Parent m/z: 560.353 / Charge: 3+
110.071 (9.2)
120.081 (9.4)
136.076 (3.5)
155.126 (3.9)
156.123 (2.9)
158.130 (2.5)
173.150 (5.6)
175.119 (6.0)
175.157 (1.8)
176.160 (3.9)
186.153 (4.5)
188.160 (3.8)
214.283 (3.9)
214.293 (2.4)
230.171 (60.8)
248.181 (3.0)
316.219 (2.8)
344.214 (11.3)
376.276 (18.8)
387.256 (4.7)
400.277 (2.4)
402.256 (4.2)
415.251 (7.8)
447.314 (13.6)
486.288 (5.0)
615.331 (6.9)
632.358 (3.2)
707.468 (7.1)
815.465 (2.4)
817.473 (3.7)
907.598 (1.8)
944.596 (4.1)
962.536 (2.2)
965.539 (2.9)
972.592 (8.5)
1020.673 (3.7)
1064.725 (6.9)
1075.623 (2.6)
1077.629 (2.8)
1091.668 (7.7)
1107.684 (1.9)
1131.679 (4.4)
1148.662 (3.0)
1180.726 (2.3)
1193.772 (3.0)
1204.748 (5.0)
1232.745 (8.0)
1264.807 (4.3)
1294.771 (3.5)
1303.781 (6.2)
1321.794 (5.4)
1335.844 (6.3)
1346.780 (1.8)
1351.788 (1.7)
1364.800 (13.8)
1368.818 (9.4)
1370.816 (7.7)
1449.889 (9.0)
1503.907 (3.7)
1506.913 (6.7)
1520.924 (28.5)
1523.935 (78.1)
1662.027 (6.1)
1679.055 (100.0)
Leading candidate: [TMT6plex]-NAAEK[TMT6plex]FLAK[TMT6plex]
Certainty: 99%
Monoisotopic mass: 1678.0386 Da
Intensity explained: 51%
Cleavages seen: 7 of 8
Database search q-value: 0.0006
Source protein: Interferon-inducible double-stranded RNA-dependent protein kinase activator A (PRKRA, O75569)
Protein's organism: Homo sapiens
Measured neutral mass: 1678.037 Da
Stretches of unproven order: F6-L7
Labelled peaks: prec (1679.055) | cleaved tag (230.171) | y1 (376.276) | y2 (447.314) | b1 (344.214) | Imm-F (120.081) | b5 (972.592) | b7 (1232.745) | b2 (415.251) | y4 (707.468) | y5 (1064.725) | b4 (615.331) | y8 (1335.844) | b8 (1303.781) | b3 (486.288) | a7 (1204.748) | a2 (387.256) | y7 (1264.807) | a5 (944.596) | y6 (1193.772) | a1 (316.219)

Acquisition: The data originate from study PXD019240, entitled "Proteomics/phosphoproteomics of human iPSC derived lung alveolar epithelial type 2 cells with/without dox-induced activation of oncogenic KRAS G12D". The sample originates from Homo sapiens. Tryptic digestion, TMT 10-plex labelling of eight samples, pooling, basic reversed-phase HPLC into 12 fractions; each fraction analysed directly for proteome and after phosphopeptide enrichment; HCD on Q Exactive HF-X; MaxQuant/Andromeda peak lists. Conditions of this sample: strain: iPSC line with NKX2-1 GFP and SFTPC tdTomato reporters; material: iPSC-derived alveolar epithelial type 2 cells; genotype: doxycycline-inducible KRAS G12D in AAVS1; extract: whole proteome; tmt mix: doxycycline vs vehicle. The digest was prepared with trypsin. The measurements were made on Q Exactive HF-X. Note that fragments of known charge are reported as if singly charged.